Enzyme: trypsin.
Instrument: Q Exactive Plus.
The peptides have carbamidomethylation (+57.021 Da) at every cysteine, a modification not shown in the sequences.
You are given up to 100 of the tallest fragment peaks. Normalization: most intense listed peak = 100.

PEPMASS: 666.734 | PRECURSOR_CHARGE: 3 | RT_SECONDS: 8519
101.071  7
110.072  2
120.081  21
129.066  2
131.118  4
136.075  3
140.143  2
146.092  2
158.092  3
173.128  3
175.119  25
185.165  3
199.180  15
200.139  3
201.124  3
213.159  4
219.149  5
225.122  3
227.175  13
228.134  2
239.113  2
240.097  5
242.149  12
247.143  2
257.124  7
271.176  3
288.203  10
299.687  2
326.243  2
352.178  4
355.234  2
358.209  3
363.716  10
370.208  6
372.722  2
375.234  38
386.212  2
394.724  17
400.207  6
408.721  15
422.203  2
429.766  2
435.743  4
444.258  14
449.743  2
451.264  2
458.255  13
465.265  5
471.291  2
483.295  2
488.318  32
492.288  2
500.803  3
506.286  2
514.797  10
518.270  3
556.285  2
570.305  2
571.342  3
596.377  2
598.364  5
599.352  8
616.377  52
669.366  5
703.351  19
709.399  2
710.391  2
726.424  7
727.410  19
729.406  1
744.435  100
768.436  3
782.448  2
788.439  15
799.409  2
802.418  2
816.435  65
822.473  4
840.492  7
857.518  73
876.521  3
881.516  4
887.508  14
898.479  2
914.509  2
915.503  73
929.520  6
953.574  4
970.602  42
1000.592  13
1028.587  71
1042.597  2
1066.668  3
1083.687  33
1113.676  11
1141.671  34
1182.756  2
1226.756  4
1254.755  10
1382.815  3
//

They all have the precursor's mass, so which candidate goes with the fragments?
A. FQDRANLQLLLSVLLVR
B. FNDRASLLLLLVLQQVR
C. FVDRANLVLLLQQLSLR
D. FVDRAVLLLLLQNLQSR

It is C, FVDRANLVLLLQQLSLR. Matched b and y ions by option: 1 for A, 1 for B, 26 for C and 4 for D.

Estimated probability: 99%
Peak annotations:
101.071	imm Q
120.081	imm F
158.092	y1-NH3
173.128	internal LS-CO
175.119	y1
185.165	internal LV-CO
199.180	internal LL-CO
200.139	internal NL-CO
201.124	internal LS
213.159	internal LV
219.149	a2
227.175	internal LL
228.134	internal NL
242.149	internal LQ
247.143	b2
257.124	internal QQ
271.176	y2-NH3
288.203	y2
299.687	y5-H2O++
326.243	internal LVL
352.178	b6++
355.234	internal LLQ
358.209	y3-NH3
363.716	y6-H2O++
370.208	internal LQQ
372.722	y6++
375.234	y3
400.207	b7-NH3++
408.721	b7++
449.743	b8-NH3++
458.255	b8++
471.291	y4-NH3
483.295	internal LLQQ
488.318	y4
506.286	b9-NH3++
514.797	b9++
518.270	b4
571.342	b10++
598.364	y5-H2O
599.352	y5-NH3
616.377	y5
703.351	b6
726.424	y6-H2O
727.410	y6-NH3
744.435	y6
788.439	a7
799.409	b7-NH3
816.435	b7
840.492	y7-NH3
857.518	y7
876.521	y15++
887.508	a8
898.479	b8-NH3
915.503	b8
953.574	y8-NH3
970.602	y8
1000.592	a9
1028.587	b9
1066.668	y9-NH3
1083.687	y9
1113.676	a10
1141.671	b10
1182.756	y10
1226.756	a11
1254.755	b11
1382.815	b12